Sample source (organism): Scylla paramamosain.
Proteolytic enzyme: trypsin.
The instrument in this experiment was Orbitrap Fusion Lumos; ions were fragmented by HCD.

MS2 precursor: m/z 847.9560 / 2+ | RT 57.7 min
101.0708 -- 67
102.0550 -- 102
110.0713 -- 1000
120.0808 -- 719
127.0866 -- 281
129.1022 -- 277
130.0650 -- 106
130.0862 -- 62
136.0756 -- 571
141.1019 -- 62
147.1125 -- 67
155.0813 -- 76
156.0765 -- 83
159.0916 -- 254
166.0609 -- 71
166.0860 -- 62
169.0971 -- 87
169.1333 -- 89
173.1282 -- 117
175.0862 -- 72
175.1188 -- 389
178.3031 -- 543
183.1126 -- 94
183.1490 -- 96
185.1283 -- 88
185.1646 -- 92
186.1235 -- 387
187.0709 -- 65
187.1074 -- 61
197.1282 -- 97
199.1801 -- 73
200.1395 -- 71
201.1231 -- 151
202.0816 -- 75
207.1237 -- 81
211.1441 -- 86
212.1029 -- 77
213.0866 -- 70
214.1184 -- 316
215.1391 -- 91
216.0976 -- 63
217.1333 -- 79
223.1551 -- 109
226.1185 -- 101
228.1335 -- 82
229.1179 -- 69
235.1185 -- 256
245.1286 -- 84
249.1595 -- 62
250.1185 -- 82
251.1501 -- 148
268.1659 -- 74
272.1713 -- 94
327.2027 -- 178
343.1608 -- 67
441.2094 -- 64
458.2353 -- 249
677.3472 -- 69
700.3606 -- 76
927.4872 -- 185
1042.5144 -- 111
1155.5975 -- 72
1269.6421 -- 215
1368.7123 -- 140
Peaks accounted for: 175.1188 [y(1)]; 186.1235 [a(2)]; 214.1184 [b(2)]; 458.2353 [y(4)]; 1269.6421 [y(11)]; 927.4872 [y(8)]; 327.2027 [b(3)]; 1368.7123 [y(12)]; 1042.5144 [y(9)]; 102.0550 [immonium E]; 700.3606 [y(6)]; 1155.5975 [y(10)]; 343.1608 [internal-NLD]; 441.2094 [y(4)-NH3]
Best hit: NVLVNLDNLLEGPER
ID confidence: 0.99
PTMs: none
Error: -1.4 ppm
Share of listed intensity explained: 26%
Bonds covered: 9 of 14
Taxon: Scylla paramamosain
Precursor neutral mass: 1693.897 Da
Peptide ends: one end was not made by the enzyme
Order not shown by the fragments: N1-V2, N8-L9, L10-E11, G12-E14